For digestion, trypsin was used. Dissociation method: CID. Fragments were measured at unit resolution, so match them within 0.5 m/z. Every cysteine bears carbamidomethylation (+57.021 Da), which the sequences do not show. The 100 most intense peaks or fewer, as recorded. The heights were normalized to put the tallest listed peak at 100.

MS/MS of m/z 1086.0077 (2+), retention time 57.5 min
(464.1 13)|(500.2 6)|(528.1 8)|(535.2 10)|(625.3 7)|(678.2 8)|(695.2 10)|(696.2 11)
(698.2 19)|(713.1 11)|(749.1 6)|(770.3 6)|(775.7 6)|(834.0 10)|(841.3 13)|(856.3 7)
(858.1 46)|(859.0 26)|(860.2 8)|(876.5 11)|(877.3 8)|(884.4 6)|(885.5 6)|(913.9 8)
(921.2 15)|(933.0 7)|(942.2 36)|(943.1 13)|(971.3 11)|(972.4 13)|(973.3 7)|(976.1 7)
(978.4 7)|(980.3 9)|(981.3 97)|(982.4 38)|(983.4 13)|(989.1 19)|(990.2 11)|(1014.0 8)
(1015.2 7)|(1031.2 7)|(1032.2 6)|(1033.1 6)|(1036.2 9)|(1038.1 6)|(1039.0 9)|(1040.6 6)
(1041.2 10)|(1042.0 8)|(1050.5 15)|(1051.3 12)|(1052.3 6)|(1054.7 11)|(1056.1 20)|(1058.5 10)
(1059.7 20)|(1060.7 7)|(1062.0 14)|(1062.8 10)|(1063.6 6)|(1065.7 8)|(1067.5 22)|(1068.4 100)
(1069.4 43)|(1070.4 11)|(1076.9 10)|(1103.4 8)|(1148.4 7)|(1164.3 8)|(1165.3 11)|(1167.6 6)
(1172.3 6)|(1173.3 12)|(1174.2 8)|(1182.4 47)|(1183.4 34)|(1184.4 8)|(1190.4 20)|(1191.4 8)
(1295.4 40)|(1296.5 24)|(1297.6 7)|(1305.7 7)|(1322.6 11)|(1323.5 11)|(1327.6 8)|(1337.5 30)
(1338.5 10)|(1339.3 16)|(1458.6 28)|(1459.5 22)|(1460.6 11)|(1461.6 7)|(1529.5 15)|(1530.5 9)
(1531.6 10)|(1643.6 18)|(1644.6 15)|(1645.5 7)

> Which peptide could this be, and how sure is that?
{"TPTEVNAYLNSPGEYASAMR": "99%"}

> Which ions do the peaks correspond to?
464.1 (y4); 500.2 (a5); 528.1 (b5); 535.2 (y5); 625.3 (b6-NH3); 695.2 (b7-H2O); 696.2 (b7-NH3); 698.2 (y6); 713.1 (b7); 884.4 (y8); 971.3 (b9-H2O); 972.4 (b9-NH3); 973.3 (b9-NH3 13C); 981.3 (y9); 982.4 (y9 13C); 1068.4 (y10); 1069.4 (y10 13C); 1076.9 (precursor-H2O++); 1103.4 (b10); 1164.3 (y11-H2O); 1173.3 (b11-NH3); 1174.2 (b11-NH3 13C); 1182.4 (y11); 1183.4 (y11 13C); 1190.4 (b11); 1191.4 (b11 13C); 1295.4 (y12); 1296.5 (y12 13C); 1458.6 (y13); 1459.5 (y13 13C); 1529.5 (y14); 1530.5 (y14 13C); 1643.6 (y15); 1644.6 (y15 13C)

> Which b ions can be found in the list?
b5, b7, b10 and b11.